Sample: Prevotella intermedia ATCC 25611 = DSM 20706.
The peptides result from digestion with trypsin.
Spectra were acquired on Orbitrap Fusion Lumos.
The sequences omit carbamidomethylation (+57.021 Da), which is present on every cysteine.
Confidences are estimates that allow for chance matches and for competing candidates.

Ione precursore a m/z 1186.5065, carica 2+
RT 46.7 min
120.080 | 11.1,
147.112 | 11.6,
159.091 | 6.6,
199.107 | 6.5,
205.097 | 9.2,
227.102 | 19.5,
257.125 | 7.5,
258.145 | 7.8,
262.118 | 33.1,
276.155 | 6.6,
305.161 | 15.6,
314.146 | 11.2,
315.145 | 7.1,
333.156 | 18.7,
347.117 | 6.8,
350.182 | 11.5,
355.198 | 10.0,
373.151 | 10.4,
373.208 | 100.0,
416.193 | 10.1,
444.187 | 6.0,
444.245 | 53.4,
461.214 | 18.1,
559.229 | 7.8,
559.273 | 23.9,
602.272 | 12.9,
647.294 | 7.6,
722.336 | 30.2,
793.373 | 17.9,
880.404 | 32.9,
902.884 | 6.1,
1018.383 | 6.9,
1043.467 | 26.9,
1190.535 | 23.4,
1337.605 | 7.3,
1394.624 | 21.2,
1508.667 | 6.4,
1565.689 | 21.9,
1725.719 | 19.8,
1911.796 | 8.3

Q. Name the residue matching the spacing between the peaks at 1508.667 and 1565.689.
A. The two peaks differ by 57.022; this matches glycine (G), residue mass 57.021.

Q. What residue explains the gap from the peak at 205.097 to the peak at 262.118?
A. The residue matching the gap of 57.021 is glycine (G), residue mass 57.021.

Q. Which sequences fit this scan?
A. FGGAQWCGNGFFYSAYDAPEK
Posterior probability: 99%

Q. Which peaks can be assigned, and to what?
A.
| m/z | ion |
|---|---|
| 120.080 | imm. F |
| 147.112 | y1 |
| 159.091 | imm. W |
| 199.107 | int(PE-CO) |
| 205.097 | b2 |
| 227.102 | int(PE) |
| 257.125 | int(GAQ) |
| 258.145 | y2-H2O |
| 262.118 | b3 |
| 276.155 | y2 |
| 305.161 | a4 |
| 314.146 | int(GGAQ) |
| 315.145 | b4-H2O |
| 333.156 | b4 |
| 347.117 | int(WC) |
| 355.198 | y3-H2O |
| 373.208 | y3 |
| 444.187 | b5-NH3 |
| 444.245 | y4 |
| 461.214 | b5 |
| 559.273 | y5 |
| 647.294 | b6 |
| 722.336 | y6 |
| 793.373 | y7 |
| 880.404 | y8 |
| 1018.383 | b10-NH3 |
| 1043.467 | y9 |
| 1190.535 | y10 |
| 1337.605 | y11 |
| 1394.624 | y12 |
| 1508.667 | y13 |
| 1565.689 | y14 |
| 1725.719 | y15 |
| 1911.796 | y16 |

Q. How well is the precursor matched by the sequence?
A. The computed m/z is 1186.5075; the error is therefore -0.8 ppm.